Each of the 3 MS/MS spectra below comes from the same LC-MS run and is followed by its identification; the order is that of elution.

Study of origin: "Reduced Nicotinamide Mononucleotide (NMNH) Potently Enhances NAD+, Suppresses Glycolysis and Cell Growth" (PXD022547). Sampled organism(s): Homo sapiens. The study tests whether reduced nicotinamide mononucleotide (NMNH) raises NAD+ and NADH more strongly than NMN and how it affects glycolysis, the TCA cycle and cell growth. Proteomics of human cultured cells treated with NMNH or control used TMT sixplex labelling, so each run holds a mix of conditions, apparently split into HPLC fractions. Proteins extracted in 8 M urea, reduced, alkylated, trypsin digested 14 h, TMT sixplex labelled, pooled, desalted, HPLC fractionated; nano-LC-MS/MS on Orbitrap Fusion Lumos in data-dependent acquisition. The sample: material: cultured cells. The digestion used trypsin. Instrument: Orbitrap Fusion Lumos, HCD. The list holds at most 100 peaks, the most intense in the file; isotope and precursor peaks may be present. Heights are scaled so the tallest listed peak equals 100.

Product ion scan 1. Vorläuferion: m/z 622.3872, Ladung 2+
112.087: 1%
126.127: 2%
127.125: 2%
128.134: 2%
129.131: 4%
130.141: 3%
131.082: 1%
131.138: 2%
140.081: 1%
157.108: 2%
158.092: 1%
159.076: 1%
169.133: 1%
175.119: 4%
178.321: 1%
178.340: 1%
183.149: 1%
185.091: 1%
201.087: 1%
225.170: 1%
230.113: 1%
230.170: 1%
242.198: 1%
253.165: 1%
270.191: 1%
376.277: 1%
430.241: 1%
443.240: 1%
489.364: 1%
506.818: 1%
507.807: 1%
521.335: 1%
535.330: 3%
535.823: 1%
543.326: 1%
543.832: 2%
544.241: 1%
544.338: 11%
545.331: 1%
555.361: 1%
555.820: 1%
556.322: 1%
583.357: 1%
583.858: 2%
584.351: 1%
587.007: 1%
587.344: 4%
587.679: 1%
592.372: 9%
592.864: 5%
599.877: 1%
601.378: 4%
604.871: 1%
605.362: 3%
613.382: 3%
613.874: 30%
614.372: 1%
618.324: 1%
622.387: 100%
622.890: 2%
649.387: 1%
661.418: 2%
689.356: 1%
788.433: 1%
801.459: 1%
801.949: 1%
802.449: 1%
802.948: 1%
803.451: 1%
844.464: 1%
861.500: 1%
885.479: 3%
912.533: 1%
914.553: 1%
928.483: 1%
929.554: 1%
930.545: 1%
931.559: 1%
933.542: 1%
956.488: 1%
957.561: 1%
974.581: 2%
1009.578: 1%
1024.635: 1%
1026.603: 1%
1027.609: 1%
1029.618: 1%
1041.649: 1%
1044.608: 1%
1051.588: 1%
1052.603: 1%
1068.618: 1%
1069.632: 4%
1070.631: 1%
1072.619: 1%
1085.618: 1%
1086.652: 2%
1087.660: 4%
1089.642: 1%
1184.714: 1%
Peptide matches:
1) RLLAEK[+229.1629]ER [95%]
Modified residues: a TMT 6/10/11-plex tag on K6
Mass error: -1.0 ppm
Protein match: Prelamin-A/C (LMNA, P02545)
Protein's organism: Homo sapiens
Order not fixed by the main ion series: A4-E5, K6-E7
Ions assigned: imm. R-NH3 at 112.09, reporter at 126.13, reporter at 127.13, reporter at 128.13, reporter at 129.13, reporter at 130.14, reporter at 131.14, y_1-H2O at 157.11, y_1-NH3 at 158.09, y_1 at 175.12, int(AE) at 201.09, intact tag at 230.17, a_2 at 242.20, b_2-NH3 at 253.17, b_2 at 270.19, b_7++ at 535.33, y_7-NH3++ at 535.82, y_7++ at 544.34, a_5 at 555.36, b_5 at 583.36, precursor-H2O++ at 613.38, precursor-NH3++ at 613.87, precursor-NH3++ iso1 at 614.37, precursor++ at 622.39, precursor++ iso1 at 622.89, y_3 at 661.42, y_5-NH3 at 844.46, y_5 at 861.50, y_6-NH3 at 957.56, y_6 at 974.58, y_7 at 1087.66

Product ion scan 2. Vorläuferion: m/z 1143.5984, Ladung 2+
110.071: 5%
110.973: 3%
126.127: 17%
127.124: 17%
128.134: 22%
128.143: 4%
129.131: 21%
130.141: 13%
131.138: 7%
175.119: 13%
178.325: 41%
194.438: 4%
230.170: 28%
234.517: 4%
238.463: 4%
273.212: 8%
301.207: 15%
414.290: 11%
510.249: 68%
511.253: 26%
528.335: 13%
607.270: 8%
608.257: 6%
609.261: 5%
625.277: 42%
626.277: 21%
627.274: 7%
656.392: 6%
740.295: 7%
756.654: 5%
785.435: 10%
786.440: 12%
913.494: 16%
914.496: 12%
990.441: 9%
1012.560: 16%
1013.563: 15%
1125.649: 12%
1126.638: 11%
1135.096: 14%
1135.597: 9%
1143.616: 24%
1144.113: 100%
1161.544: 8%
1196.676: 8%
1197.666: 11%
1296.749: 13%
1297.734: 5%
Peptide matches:
1) [+229.1629]-ALNQEQVIAVHIDN[+0.9840]GFMR selected as M+1 [90%]
Modified residues: a TMT 6/10/11-plex tag on the N-terminus and deamidation on N14
Protein match: GMP synthase [glutamine-hydrolyzing] (GMPS, P49915)
Protein's organism: Homo sapiens
Order not fixed by the main ion series: H11-I12, G15-M17
Ions assigned: imm. H at 110.07, reporter at 126.13, reporter at 127.12, reporter at 128.13, reporter at 128.14, reporter at 129.13, reporter at 130.14, reporter at 131.14, y_1 at 175.12, intact tag at 230.17, a_1 at 273.21, b_1 at 301.21, b_2 at 414.29, y_4 at 510.25, y_4 iso1 at 511.25, b_3 at 528.34, y_5-NH3 at 608.26, y_5-NH3 iso1 at 609.26, y_5 at 625.28, y_5 iso1 at 626.28, b_4 at 656.39, y_6 at 740.30, b_5 at 785.44, b_5 iso1 at 786.44, b_6 at 913.49, b_6 iso1 at 914.50, y_8 at 990.44, b_7 at 1012.56, b_7 iso1 at 1013.56, b_8 at 1125.65, b_9 at 1196.68

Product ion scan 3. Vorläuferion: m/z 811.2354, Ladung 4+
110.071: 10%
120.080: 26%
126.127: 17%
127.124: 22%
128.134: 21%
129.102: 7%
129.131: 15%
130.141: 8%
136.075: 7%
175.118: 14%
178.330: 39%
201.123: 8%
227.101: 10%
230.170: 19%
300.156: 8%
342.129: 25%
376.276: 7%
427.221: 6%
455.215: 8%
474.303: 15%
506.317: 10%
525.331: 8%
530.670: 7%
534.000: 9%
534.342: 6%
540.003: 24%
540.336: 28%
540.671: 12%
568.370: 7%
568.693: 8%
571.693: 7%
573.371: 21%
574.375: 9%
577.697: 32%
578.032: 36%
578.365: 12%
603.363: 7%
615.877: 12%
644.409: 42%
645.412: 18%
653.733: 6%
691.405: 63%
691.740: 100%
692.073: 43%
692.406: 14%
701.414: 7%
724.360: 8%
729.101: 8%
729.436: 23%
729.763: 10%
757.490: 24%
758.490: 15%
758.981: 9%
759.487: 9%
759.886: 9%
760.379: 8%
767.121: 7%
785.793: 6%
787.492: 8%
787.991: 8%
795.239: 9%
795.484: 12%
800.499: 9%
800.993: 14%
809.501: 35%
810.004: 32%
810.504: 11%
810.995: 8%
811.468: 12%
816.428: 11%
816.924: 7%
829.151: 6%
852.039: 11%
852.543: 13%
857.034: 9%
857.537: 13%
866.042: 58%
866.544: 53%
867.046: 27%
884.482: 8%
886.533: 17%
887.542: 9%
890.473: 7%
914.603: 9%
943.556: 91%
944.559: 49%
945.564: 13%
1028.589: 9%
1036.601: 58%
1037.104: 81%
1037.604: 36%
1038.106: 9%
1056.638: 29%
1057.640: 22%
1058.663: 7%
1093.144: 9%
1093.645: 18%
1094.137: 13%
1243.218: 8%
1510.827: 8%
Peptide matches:
1) [+229.1629]-K[+229.1629]VLDK[+229.1629]NMTIPEDILGEIAVSIVR selected as M+1 [99%]
Modified residues: a TMT 6/10/11-plex tag on the N-terminus, a TMT 6/10/11-plex tag on K1 and a TMT 6/10/11-plex tag on K5
Protein match: Dual specificity mitogen-activated protein kinase kinase 3 (MAP2K3, P46734)
Protein's organism: Homo sapiens
Order not fixed by the main ion series: K1-D4, K5-M7, P10-D12, S20-V22
Ions assigned: reporter at 126.13, reporter at 127.12, reporter at 128.13, reporter at 129.13, reporter at 130.14, y_1 at 175.12, int(SI) at 201.12, int(PE) at 227.10, intact tag at 230.17, int(LGE) at 300.16, int(PED) at 342.13, int(IPED) at 455.22, y_4 at 474.30, b_7+++ at 506.32, b_8+++ at 540.00, b_8+++ iso1 at 540.34, b_8+++ iso2 at 540.67, y_5 at 573.37, y_5 iso1 at 574.38, b_9+++ at 577.70, b_9+++ iso1 at 578.03, b_9+++ iso2 at 578.37, y_6 at 644.41, y_6 iso1 at 645.41, b_12+++ at 691.41, b_12+++ iso1 at 691.74, b_12+++ iso2 at 692.07, b_12+++ iso3 at 692.41, b_13+++ at 729.10, b_13+++ iso1 at 729.44, y_7 at 757.49, y_7 iso1 at 758.49, b_7++ at 758.98, b_7++ iso1 at 759.49, b_15+++ at 785.79, b_8-H2O++ at 800.50, b_8-NH3++ at 800.99, b_8++ at 809.50, b_8++ iso1 at 810.00, b_8++ iso2 at 810.50, b_9-H2O++ at 857.03, b_9-NH3++ at 857.54, b_9++ at 866.04, b_9++ iso1 at 866.54, b_9++ iso2 at 867.05, y_8 at 886.53, y_8 iso1 at 887.54, b_4 at 914.60, y_9 at 943.56, y_9 iso1 at 944.56, y_9 iso2 at 945.56, b_12++ at 1036.60, b_12++ iso1 at 1037.10, b_12++ iso2 at 1037.60, b_12++ iso3 at 1038.11, y_10 at 1056.64, y_10 iso1 at 1057.64, b_13++ at 1093.14, b_13++ iso1 at 1093.65, b_13++ iso2 at 1094.14